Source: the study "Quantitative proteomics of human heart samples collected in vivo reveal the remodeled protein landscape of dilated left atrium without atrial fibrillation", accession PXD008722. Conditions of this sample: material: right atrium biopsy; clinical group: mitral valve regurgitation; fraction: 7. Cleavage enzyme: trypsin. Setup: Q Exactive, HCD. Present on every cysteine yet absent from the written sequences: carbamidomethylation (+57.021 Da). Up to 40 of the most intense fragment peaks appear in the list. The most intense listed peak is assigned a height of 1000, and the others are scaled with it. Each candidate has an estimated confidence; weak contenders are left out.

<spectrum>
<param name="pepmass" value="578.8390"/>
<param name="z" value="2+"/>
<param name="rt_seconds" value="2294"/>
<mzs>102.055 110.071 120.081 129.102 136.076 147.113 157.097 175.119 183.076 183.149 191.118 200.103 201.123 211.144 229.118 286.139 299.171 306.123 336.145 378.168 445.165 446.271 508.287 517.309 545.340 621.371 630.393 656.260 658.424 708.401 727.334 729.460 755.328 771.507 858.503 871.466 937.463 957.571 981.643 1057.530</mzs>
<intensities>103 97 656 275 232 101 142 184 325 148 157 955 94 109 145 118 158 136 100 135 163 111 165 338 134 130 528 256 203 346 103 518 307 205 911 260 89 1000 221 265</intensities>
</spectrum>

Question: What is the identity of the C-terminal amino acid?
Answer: Residue: arginine (R).

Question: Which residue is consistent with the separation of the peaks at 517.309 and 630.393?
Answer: The gap comes to 113.084. The residue that fits is leucine or isoleucine (L/I), residue mass 113.084.

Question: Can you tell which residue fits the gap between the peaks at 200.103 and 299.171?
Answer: A gap of 99.068 fits valine (V), residue mass 99.068.

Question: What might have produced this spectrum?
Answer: AQVEVLSAALR - 98%

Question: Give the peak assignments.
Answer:
175.12: y1
517.31: y5
630.39: y6
729.46: y7
858.50: y8
957.57: y9
200.10: b2
299.17: b3
183.08: b2-NH3
201.12: internal LS
229.12: internal VE
102.06: Imm-E

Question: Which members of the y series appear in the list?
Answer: y1, y5, y6, y7, y8 and y9.

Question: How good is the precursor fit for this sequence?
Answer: The calculated m/z is 578.8379, so the error is +2.0 ppm.